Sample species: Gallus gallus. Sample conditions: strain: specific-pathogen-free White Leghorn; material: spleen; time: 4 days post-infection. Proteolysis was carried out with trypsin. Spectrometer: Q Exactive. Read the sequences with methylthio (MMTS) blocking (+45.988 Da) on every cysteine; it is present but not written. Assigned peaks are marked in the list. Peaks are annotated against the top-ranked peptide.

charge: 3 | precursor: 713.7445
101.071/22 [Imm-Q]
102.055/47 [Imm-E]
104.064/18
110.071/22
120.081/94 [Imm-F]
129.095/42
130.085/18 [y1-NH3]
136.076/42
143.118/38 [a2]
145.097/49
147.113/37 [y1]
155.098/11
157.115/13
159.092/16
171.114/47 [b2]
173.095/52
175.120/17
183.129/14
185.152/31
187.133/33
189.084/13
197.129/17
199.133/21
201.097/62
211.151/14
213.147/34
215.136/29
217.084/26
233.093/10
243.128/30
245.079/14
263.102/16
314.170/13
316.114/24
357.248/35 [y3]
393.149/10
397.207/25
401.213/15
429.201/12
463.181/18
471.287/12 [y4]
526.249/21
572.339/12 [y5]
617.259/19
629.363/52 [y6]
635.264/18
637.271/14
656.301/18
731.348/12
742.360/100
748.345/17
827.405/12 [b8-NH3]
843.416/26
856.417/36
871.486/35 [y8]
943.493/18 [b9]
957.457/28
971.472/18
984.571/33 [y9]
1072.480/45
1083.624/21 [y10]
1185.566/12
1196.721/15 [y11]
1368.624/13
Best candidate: AVFNGLNQVIVLELGTNPLK - 99%
Modifications: none | Formula: C98H163N25O28 | Theoretical neutral mass: 2138.2099 Da | Matched intensity: 32% | Bond coverage: 10 of 19 | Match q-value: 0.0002 | Source protein: Decorin (DCN, P28675) | Position in protein: 166-185 | Organism: Gallus gallus | Measured neutral mass: 2138.212 Da